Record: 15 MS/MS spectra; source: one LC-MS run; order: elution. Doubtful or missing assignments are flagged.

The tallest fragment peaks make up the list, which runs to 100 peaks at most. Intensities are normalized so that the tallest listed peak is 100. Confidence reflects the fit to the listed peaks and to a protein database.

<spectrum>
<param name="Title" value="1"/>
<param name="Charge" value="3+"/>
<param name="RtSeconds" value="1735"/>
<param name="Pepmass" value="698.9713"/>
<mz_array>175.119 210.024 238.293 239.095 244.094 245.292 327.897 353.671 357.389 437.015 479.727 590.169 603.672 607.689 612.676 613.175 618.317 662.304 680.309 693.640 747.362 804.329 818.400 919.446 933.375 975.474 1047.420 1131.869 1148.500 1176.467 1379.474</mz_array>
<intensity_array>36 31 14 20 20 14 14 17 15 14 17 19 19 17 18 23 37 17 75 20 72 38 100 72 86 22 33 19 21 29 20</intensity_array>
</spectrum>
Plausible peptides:
* RMQN[+0.9840]DSAENETAEGEEKR (moderate, 65%)
* RMQ[+0.9840]NDSAENETAEGEEKR (very low, 20%)
Peak annotations (first sequence):
* 175.119 = y1
* 244.094 = int. QN[+0.9840]
* 618.317 = y5
* 747.362 = y6
* 804.329 = b7
* 818.400 = y7
* 919.446 = y8
* 933.375 = b8
* 1047.420 = b9
* 1176.467 = b10

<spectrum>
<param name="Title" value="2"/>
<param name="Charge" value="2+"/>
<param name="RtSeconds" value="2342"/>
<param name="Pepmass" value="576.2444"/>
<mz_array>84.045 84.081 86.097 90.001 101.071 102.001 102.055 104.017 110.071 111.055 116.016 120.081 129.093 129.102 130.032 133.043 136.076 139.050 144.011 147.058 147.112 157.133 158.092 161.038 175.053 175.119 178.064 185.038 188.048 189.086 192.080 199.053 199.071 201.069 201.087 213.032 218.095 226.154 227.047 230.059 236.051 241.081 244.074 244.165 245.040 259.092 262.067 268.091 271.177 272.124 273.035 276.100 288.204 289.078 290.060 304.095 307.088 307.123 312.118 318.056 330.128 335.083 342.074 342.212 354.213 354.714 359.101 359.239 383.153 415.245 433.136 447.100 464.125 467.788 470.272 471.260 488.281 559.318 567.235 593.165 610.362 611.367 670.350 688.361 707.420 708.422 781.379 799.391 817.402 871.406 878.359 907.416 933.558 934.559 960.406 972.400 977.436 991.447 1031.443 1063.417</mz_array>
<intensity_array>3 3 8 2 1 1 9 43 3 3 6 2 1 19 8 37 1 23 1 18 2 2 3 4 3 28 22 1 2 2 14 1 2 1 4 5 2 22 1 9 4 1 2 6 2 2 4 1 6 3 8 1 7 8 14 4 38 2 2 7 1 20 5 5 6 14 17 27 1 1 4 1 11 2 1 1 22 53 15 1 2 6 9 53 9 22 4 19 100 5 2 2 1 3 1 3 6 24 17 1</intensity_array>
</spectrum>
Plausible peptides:
* C[+57.0215]C[+71.0371]EEAEALR (high, 90%)
Peak annotations:
* 84.045 = immonium E-H2O
* 86.097 = immonium L/I
* 102.055 = immonium E
* 133.043 = a1
* 158.092 = y1-NH3
* 175.119 = y1
* 201.087 = int. EA
* 241.081 = int. EE-H2O
* 259.092 = int. EE
* 271.177 = y2-NH3
* 272.124 = int. AEA
* 276.100 = int. C[+71.0371]E-CO
* 288.204 = y2
* 304.095 = int. C[+71.0371]E
* 307.088 = a2
* 312.118 = int. EEA-H2O
* 330.128 = int. EEA
* 335.083 = b2
* 342.212 = y3-NH3
* 359.239 = y3
* 433.136 = int. C[+71.0371]EE
* 464.125 = b3
* 470.272 = y4-H2O
* 471.260 = y4-NH3
* 488.281 = y4
* 559.318 = y5
* 567.235 = p-H2O++
* 593.165 = b4
* 670.350 = y6-H2O
* 688.361 = y6
* 799.391 = y7-H2O
* 817.402 = y7
* 991.447 = y8

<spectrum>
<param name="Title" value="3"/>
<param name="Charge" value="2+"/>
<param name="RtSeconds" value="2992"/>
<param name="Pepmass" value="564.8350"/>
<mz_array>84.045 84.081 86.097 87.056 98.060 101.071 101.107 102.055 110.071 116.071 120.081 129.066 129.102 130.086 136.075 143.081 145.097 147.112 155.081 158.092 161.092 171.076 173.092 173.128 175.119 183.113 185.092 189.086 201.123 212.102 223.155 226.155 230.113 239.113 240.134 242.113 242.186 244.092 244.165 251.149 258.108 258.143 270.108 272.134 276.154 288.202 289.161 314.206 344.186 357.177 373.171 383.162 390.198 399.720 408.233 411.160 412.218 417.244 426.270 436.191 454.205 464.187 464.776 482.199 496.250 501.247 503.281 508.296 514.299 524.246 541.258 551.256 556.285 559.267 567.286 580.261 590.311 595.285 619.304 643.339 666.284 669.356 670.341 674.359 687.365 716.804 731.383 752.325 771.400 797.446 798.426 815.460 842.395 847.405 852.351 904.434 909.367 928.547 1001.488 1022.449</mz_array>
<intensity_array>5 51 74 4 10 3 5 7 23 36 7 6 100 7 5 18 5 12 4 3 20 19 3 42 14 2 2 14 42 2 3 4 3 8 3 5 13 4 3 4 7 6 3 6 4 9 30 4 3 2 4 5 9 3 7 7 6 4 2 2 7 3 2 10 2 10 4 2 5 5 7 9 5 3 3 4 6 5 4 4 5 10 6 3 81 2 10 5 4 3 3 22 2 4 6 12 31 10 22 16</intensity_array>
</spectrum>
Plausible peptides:
* SLIKPSINEK (very high, 99%)
Peak annotations:
* 84.045 = immonium E-H2O
* 84.081 = immonium K-NH3
* 86.097 = immonium L/I
* 87.056 = immonium N
* 101.107 = immonium K
* 102.055 = immonium E
* 129.102 = y1-H2O
* 130.086 = y1-NH3
* 147.112 = y1
* 173.128 = a2
* 183.113 = b2-H2O
* 201.123 = b2
* 258.143 = y2-H2O
* 276.154 = y2
* 314.206 = b3
* 344.186 = y6++
* 357.177 = int. INE
* 373.171 = y3-NH3
* 390.198 = y3
* 399.720 = y7-NH3++
* 408.233 = y7++
* 412.218 = int. PSIN
* 426.270 = int. IKPS
* 464.776 = y8++
* 503.281 = y4
* 541.258 = int. PSINE
* 590.311 = y5
* 669.356 = y6-H2O
* 670.341 = y6-NH3
* 687.365 = y6
* 797.446 = y7-H2O
* 798.426 = y7-NH3
* 815.460 = y7
* 928.547 = y8

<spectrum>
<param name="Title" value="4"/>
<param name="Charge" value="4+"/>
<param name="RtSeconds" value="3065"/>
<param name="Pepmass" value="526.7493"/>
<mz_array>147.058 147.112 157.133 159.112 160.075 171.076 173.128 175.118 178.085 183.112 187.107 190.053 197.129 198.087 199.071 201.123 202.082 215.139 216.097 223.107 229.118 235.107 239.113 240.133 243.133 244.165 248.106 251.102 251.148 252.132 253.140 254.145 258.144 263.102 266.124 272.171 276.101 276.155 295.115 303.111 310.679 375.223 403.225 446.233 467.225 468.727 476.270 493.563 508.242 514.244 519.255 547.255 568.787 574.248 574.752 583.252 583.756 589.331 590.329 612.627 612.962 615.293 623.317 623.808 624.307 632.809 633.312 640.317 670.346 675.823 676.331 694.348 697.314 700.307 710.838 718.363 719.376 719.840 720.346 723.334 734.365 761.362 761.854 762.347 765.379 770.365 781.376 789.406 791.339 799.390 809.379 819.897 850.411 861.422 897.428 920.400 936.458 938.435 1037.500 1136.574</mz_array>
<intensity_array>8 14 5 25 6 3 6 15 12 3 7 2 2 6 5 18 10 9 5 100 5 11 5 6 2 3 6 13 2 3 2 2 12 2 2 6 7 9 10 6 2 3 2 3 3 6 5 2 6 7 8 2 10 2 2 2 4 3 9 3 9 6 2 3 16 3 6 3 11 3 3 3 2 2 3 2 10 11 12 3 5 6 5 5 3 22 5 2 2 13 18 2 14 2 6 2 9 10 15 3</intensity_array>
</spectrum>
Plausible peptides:
* SYQSVTC[+71.0371]QVTHEGHTVEK (high, 90%)
Peak annotations:
* 147.112 = y1
* 159.112 = int. SV-CO
* 173.128 = int. VT-CO
* 183.112 = int. VT-H2O
* 187.107 = int. SV
* 198.087 = int. QS-H2O
* 201.123 = int. VT
* 216.097 = int. QS
* 223.107 = a2
* 229.118 = int. VE
* 239.113 = int. TH
* 248.106 = int. TC[+71.0371]-CO
* 251.102 = b2
* 258.144 = y2-H2O
* 276.101 = int. TC[+71.0371]
* 276.155 = y2
* 303.111 = int. C[+71.0371]Q
* 375.223 = y3
* 467.225 = int. VTHE
* 468.727 = y8++
* 476.270 = y4
* 519.255 = y9++
* 547.255 = b5-H2O
* 568.787 = y10++
* 623.808 = y11-H2O++
* 624.307 = y11-NH3++
* 632.809 = y11++
* 670.346 = y6
* 710.838 = y12-H2O++
* 719.840 = y12++
* 720.346 = y12++ iso1
* 761.362 = y13-H2O++
* 761.854 = y13-NH3++
* 770.365 = y13++
* 781.376 = y7-H2O
* 799.390 = y7
* 819.897 = y14++
* 936.458 = y8
* 1037.500 = y9
* 1136.574 = y10

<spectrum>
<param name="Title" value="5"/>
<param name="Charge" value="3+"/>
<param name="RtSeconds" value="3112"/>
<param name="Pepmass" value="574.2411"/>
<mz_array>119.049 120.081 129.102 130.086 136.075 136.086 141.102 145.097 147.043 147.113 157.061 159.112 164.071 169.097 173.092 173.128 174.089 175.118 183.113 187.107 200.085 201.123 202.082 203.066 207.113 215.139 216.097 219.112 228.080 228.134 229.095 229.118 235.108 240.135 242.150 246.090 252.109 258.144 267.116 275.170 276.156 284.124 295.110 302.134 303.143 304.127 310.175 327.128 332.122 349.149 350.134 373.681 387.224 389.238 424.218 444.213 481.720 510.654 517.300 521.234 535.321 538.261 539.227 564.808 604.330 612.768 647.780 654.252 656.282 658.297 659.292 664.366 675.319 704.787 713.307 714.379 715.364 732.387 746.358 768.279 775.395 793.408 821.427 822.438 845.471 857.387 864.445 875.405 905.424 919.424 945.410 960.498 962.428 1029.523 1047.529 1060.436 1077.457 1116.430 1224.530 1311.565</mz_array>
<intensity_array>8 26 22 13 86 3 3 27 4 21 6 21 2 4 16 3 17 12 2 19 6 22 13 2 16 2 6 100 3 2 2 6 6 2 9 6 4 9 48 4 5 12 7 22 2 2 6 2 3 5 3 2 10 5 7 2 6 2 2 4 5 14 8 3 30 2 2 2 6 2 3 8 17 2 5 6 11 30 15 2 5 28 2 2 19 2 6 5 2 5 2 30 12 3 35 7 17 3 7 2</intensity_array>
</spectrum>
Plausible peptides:
* YMNSFDSEAHNNYK as its M+1 isotope (very high, 99%)
Peak annotations:
* 120.081 = immonium F
* 129.102 = y1-H2O
* 130.086 = y1-NH3
* 136.075 = immonium Y
* 147.113 = y1
* 267.116 = a2
* 295.110 = b2
* 310.175 = y2
* 332.122 = int. SFD-H2O
* 349.149 = int. NSF
* 350.134 = int. SFD
* 373.681 = y6++
* 424.218 = y3
* 481.720 = y8++
* 521.234 = y4-NH3
* 538.261 = y4
* 612.768 = y10++
* 656.282 = y11++
* 658.297 = y5-NH3
* 675.319 = y5
* 704.787 = y12-NH3++
* 713.307 = y12++
* 746.358 = y6
* 857.387 = y7-H2O
* 875.405 = y7
* 945.410 = y8-NH3
* 962.428 = y8
* 1060.436 = y9-NH3
* 1077.457 = y9
* 1224.530 = y10
* 1311.565 = y11

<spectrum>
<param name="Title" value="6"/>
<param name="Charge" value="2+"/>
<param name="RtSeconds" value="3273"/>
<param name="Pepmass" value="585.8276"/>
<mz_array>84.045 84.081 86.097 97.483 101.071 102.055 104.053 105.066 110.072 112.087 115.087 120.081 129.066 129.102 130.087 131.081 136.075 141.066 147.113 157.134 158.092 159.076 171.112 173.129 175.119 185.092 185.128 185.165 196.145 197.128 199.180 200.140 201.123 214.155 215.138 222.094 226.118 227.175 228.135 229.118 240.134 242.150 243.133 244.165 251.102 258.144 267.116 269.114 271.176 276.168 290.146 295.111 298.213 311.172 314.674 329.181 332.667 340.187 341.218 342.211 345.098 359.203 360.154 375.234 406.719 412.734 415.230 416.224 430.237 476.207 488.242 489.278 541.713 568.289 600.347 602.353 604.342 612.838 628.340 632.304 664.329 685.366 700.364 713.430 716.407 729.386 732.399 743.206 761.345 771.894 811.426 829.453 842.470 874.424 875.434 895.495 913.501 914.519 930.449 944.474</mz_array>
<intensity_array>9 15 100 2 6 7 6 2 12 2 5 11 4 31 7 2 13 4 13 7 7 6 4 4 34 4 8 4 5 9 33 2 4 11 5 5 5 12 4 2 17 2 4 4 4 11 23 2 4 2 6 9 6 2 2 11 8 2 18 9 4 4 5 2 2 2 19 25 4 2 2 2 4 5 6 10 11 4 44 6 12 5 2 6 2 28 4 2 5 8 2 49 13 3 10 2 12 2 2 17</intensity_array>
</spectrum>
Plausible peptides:
* LIDPQTQVTR (high, 90%)
Peak annotations:
* 84.045 = immonium Q-NH3
* 86.097 = immonium L/I
* 101.071 = immonium Q
* 112.087 = immonium R-NH3
* 158.092 = y1-NH3
* 175.119 = y1
* 199.180 = a2
* 227.175 = b2
* 276.168 = y2
* 375.234 = y3
* 406.719 = y7-NH3++
* 415.230 = y7++
* 604.342 = y5
* 732.399 = y6
* 829.453 = y7
* 895.495 = b8
* 944.474 = y8
Likely also present: ASVALTPTAPSR, charge 2, m/z 585.83; its peaks: b2 159.076, b3 258.144, b4 329.181, y3 359.203, y6 628.340, y7 729.386, y8 842.470

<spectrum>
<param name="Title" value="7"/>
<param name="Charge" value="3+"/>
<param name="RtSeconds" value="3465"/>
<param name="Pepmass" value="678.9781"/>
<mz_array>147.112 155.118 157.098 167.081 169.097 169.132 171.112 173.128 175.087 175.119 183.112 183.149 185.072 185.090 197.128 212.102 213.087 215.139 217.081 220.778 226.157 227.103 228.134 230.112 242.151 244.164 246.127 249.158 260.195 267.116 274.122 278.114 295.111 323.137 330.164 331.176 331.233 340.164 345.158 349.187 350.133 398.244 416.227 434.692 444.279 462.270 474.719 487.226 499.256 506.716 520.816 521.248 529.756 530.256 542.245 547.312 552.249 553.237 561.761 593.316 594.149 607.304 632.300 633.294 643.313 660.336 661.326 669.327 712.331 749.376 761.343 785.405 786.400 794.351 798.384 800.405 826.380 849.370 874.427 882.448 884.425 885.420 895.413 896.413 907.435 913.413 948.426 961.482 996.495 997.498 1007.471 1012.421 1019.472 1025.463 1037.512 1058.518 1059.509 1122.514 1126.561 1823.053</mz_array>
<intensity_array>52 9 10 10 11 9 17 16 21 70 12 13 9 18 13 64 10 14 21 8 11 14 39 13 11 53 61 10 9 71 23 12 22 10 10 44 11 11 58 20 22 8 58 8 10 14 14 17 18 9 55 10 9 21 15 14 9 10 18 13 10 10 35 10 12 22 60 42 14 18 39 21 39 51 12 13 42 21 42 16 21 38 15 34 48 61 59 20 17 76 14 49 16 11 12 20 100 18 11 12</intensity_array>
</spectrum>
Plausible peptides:
* DNTRPGANSPEM[+15.9949]W[+15.9949]SEAIK (low, 40%)
Peak annotations:
* 147.112 = y1
* 260.195 = y2
* 331.233 = y3
* 487.226 = b4
* 547.312 = y5
* 553.237 = y9-NH3++
* 561.761 = y9++
* 712.331 = b7
* 749.376 = y6
* 798.384 = a8
* 826.380 = b8
* 885.420 = a9
* 895.413 = b9-H2O
* 896.413 = y7
* 913.413 = b9
* 1025.463 = y8
* 1058.518 = y9-CH4SO
* 1122.514 = y9

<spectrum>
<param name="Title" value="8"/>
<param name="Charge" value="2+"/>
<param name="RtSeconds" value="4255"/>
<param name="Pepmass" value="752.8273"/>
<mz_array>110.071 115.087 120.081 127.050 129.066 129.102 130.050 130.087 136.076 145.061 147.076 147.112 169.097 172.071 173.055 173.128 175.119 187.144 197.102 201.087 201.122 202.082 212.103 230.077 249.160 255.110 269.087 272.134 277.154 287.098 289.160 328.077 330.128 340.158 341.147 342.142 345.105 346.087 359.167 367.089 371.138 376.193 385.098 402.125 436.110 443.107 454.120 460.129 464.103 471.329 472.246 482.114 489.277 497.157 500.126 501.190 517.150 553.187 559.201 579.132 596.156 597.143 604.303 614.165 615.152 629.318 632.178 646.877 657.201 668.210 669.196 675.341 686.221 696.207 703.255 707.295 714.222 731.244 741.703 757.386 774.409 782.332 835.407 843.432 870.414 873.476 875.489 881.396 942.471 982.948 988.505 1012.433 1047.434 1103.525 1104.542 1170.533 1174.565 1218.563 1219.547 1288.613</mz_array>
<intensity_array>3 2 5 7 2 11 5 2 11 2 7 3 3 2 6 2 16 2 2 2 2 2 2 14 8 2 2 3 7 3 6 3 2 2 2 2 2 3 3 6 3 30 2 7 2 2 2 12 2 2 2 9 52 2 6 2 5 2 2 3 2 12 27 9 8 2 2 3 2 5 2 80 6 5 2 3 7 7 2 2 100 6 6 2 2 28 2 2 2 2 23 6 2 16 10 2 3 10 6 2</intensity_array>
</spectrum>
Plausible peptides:
* GDNDDDVVADISNR (very high, 99%)
Peak annotations:
* 145.061 = a2
* 173.055 = b2
* 173.128 = int. IS-CO
* 175.119 = y1
* 201.122 = int. IS
* 202.082 = int. SN
* 230.077 = int. DN
* 269.087 = b3-H2O
* 272.134 = y2-NH3
* 287.098 = b3
* 289.160 = y2
* 330.128 = int. DDV
* 345.105 = int. DND
* 346.087 = int. DDD
* 359.167 = y3-NH3
* 376.193 = y3
* 385.098 = b4-NH3
* 402.125 = b4
* 460.129 = int. DNDD
* 472.246 = y4-NH3
* 489.277 = y4
* 500.126 = b5-NH3
* 517.150 = b5
* 604.303 = y5
* 614.165 = b6-H2O
* 615.152 = b6-NH3
* 632.178 = b6
* 675.341 = y6
* 703.255 = a7
* 714.222 = b7-NH3
* 731.244 = b7
* 757.386 = y7-NH3
* 774.409 = y7
* 873.476 = y8
* 988.505 = y9
* 1103.525 = y10
* 1218.563 = y11

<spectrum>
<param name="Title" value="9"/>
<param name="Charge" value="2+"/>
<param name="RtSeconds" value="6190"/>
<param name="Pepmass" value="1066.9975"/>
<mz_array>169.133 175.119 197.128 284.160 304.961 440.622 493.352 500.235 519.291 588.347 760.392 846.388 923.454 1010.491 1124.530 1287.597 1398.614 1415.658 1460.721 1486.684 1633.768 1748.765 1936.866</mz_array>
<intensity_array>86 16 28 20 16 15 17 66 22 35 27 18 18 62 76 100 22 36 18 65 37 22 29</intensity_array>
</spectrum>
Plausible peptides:
* PVSTDFAQYNSYGDISGGVR (very high, 99%)
Peak annotations:
* 169.133 = a2
* 175.119 = y1
* 197.128 = b2
* 284.160 = b3
* 500.235 = b5
* 588.347 = y6
* 760.392 = y8
* 846.388 = b8
* 923.454 = y9
* 1010.491 = y10
* 1124.530 = y11
* 1287.597 = y12
* 1398.614 = y13-NH3
* 1415.658 = y13
* 1486.684 = y14
* 1633.768 = y15
* 1748.765 = y16
* 1936.866 = y18

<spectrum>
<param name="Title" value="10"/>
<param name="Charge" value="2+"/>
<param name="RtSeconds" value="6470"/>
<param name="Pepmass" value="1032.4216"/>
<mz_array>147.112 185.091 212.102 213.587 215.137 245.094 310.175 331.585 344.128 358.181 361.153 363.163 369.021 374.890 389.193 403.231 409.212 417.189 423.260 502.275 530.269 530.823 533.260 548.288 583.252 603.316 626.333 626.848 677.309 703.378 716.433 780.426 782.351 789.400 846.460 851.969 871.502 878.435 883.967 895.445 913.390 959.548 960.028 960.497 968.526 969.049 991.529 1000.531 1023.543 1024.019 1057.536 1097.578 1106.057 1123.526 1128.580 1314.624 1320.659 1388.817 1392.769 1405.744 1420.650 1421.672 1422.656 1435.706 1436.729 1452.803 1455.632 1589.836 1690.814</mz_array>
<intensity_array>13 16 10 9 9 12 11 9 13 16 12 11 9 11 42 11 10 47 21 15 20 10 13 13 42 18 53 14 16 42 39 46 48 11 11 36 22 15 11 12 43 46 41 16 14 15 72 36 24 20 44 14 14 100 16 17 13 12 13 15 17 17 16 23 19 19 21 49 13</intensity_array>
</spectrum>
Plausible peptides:
* ETMC[+57.0215]SSMNPIMAQC[+71.0371]FDK (low, 40%)
Peak annotations:
* 147.112 = y1
* 344.128 = b3-H2O
* 409.212 = y3
* 583.252 = y4
* 782.351 = y6
* 913.390 = y7
* 1123.526 = y9
* 1455.632 = y12

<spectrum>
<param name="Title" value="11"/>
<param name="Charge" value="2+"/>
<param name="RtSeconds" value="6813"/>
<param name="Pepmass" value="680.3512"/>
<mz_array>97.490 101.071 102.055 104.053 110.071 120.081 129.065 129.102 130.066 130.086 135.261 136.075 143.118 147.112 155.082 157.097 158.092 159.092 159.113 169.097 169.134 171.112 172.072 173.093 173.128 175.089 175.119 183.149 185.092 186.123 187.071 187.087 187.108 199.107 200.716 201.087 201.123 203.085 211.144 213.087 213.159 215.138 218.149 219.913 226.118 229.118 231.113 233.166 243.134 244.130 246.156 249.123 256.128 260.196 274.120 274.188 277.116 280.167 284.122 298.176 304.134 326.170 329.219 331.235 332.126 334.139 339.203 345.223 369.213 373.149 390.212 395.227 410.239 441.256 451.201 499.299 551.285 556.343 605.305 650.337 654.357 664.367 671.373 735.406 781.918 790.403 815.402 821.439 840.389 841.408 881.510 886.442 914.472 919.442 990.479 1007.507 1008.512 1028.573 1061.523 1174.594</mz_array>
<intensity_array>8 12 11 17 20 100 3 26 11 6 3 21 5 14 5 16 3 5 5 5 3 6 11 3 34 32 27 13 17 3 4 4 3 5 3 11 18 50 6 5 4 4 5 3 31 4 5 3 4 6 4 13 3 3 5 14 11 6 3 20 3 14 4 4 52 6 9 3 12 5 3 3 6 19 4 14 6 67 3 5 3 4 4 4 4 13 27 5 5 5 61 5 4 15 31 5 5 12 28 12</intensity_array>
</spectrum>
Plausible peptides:
* SPLAAEMQWAVR as its M+1 isotope (very high, 99%)
Peak annotations:
* 101.071 = immonium Q
* 102.055 = immonium E
* 104.053 = immonium M
* 157.097 = a2
* 158.092 = y1-NH3
* 159.092 = immonium W
* 175.119 = y1
* 185.092 = b2
* 274.188 = y2
* 280.167 = b3-H2O
* 298.176 = b3
* 332.126 = int. AEM
* 345.223 = y3
* 369.213 = b4
* 551.285 = b6-H2O
* 790.403 = y6
* 919.442 = y7
* 990.479 = y8
* 1061.523 = y9
* 1174.594 = y10

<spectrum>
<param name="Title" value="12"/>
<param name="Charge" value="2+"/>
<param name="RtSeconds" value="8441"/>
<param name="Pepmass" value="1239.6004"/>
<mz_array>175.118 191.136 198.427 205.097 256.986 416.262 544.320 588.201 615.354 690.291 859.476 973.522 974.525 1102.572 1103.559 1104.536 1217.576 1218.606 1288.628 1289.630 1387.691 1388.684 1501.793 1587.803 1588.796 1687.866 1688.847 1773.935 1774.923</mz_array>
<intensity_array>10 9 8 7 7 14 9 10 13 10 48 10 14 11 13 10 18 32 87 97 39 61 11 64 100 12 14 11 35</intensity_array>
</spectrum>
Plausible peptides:
* VSN[+0.9840]GAGSMSVSLVADENPFAQGALR (low, 45%)
Peak annotations:
* 175.118 = y1
* 416.262 = y4
* 544.320 = y5
* 615.354 = y6
* 859.476 = y8
* 973.522 = y9
* 1102.572 = y10
* 1217.576 = y11
* 1288.628 = y12
* 1289.630 = y12 iso1
* 1387.691 = y13
* 1388.684 = y13 iso1
* 1587.803 = y15
* 1588.796 = y15 iso1
* 1773.935 = y17

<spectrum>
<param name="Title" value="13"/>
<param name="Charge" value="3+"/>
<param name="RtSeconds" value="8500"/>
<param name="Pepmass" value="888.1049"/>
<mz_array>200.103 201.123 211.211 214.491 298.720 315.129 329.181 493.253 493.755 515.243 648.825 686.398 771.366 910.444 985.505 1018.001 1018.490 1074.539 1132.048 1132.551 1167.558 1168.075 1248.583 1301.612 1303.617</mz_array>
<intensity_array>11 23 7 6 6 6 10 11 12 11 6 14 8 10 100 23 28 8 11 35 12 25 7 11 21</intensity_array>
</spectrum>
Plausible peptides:
* SLQADISQAAQIINSDPSDAQQALR, carrying a sodium ion in place of a proton (+21.982 Da) at an undetermined site (low, 40%)
Peak annotations:
* 200.103 = int. QA
* 201.123 = b2
* 315.129 = int. QAD
* 329.181 = b3
* 493.253 = y9++
* 493.755 = y9++ iso1
* 515.243 = b5
* 686.398 = y6
* 910.444 = y17++
* 985.505 = b10
* 1018.001 = y19++
* 1074.539 = y20++
* 1132.048 = y21++
* 1167.558 = y22++

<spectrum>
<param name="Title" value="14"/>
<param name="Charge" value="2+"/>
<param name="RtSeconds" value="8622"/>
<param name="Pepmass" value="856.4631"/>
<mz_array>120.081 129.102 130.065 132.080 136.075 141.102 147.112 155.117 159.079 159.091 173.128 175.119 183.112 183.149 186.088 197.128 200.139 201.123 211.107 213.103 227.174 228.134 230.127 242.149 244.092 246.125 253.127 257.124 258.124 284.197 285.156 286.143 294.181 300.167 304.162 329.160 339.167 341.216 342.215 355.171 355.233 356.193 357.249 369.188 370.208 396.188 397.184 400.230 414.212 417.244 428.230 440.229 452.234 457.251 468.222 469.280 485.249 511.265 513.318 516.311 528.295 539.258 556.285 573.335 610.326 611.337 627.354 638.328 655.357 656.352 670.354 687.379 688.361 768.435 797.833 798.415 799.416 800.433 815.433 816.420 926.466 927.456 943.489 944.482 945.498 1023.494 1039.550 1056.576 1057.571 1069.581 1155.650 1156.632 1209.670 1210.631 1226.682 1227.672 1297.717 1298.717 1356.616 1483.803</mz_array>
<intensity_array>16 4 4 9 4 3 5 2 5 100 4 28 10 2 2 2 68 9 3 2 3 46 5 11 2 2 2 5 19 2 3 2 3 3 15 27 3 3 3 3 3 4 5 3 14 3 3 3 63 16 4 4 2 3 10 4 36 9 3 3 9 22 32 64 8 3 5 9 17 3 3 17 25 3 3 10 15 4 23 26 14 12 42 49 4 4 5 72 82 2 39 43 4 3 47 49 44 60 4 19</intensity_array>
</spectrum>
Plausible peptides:
* NLWAAVLQQNGVLER as its M+1 isotope (moderate, 70%)
* NLWAAVLQQN[+0.9840]GVLER (very low, 15%)
Peak annotations (first sequence):
* 159.091 = immonium W
* 175.119 = y1
* 200.139 = a2
* 211.107 = b2-NH3
* 228.134 = b2
* 230.127 = int. WA-CO
* 242.149 = int. LQ
* 257.124 = int. QQ
* 258.124 = int. WA
* 284.197 = int. AVL
* 300.167 = int. LW
* 304.162 = y2
* 329.160 = int. WAA
* 341.216 = int. VLQ
* 355.233 = int. AAVL
* 370.208 = int. LQQ
* 397.184 = b3-NH3
* 414.212 = b3
* 417.244 = y3
* 428.230 = int. WAAV
* 457.251 = a4
* 468.222 = b4-NH3
* 485.249 = b4
* 516.311 = y4
* 528.295 = a5
* 539.258 = b5-NH3
* 556.285 = b5
* 573.335 = y5
* 638.328 = b6-NH3
* 655.357 = b6
* 670.354 = y6-NH3
* 687.379 = y6
* 768.435 = b7
* 798.415 = y7-NH3
* 799.416 = y7-NH3 iso1
* 815.433 = y7
* 926.466 = y8-NH3
* 943.489 = y8
* 1039.550 = y9-NH3
* 1056.576 = y9
* 1057.571 = y9 iso1
* 1155.650 = y10
* 1226.682 = y11
* 1297.717 = y12
* 1298.717 = y12 iso1
* 1483.803 = y13

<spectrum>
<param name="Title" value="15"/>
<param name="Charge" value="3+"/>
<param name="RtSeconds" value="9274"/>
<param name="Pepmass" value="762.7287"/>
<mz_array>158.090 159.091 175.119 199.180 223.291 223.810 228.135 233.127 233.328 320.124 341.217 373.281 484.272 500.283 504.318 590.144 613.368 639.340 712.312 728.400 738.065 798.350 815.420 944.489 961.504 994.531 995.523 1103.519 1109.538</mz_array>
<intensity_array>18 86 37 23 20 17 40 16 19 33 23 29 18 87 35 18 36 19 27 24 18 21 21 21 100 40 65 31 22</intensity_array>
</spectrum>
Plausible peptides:
* VQLLATWQELC[+57.0215]QSDLPLDR as its M+1 isotope (high, 90%)
Peak annotations:
* 158.090 = y1-NH3
* 159.091 = immonium W
* 175.119 = y1
* 228.135 = b2
* 341.217 = b3
* 500.283 = y4
* 613.368 = y5
* 728.400 = y6
* 815.420 = y7
* 1103.519 = y9

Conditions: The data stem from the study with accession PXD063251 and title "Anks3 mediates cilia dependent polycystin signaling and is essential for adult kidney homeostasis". The analysed material came from Mus musculus. Anti-Anks3 immunoprecipitation with Protein G magnetic beads; SDS-PAGE, 75 kDa band excised, in-gel reduction, alkylation and trypsin digestion; nanoACQUITY C18 nanoLC, Orbitrap HCD MS/MS, label-free quantitation, triplicate injections. Experimental condition: strain: Pkd1 flox/flox; Pax8rtTA; TetOCre; material: primary kidney cell culture; extract: anti-Anks3 immunoprecipitate, 75 kDa gel band. For digestion, trypsin was used. The instrument was Q Exactive Plus.